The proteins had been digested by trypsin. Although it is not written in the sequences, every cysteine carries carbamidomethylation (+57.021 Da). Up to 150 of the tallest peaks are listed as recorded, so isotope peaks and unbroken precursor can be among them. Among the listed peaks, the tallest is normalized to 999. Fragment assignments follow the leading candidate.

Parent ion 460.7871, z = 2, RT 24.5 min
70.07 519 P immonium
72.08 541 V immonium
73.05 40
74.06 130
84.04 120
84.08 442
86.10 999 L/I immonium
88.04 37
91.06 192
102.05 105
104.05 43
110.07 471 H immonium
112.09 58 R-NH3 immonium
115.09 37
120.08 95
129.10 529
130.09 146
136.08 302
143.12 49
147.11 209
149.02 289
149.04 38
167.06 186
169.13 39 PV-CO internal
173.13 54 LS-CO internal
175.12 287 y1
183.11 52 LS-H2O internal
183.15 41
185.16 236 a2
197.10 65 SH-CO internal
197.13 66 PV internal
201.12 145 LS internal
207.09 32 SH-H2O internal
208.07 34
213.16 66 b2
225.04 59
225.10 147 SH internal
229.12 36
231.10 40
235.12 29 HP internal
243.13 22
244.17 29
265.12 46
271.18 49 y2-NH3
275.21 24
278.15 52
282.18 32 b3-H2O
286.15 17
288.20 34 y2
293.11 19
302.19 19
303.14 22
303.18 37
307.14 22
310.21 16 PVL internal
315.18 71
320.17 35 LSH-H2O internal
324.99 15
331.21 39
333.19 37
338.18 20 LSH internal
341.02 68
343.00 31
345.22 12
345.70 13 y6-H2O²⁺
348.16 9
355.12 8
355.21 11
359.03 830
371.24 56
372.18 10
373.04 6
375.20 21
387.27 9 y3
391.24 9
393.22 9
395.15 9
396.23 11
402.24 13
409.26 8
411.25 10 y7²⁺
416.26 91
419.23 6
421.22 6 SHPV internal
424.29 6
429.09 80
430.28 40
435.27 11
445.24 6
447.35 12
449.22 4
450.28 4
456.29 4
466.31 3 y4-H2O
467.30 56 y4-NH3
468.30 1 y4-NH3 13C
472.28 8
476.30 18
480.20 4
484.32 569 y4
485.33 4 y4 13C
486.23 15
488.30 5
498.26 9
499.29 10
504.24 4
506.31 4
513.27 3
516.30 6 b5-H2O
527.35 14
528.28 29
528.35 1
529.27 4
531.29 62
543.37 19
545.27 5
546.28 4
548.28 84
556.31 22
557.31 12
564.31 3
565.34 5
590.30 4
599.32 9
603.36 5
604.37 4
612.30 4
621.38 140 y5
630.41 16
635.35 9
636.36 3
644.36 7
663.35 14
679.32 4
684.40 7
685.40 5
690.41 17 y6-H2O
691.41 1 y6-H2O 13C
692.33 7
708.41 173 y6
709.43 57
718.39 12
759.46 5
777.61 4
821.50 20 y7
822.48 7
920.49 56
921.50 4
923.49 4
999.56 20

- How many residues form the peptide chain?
  8 amino acid residues.

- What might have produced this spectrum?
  {"VLSHPVLR": "high, 99%"}

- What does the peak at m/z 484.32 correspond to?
  What appears at m/z 484.32 is y4, namely the last 4 residues (PVLR), charge 1+.

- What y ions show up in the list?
  y1, y2, y3, y4, y5, y6 and y7.

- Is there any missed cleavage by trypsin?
  Zero missed sites.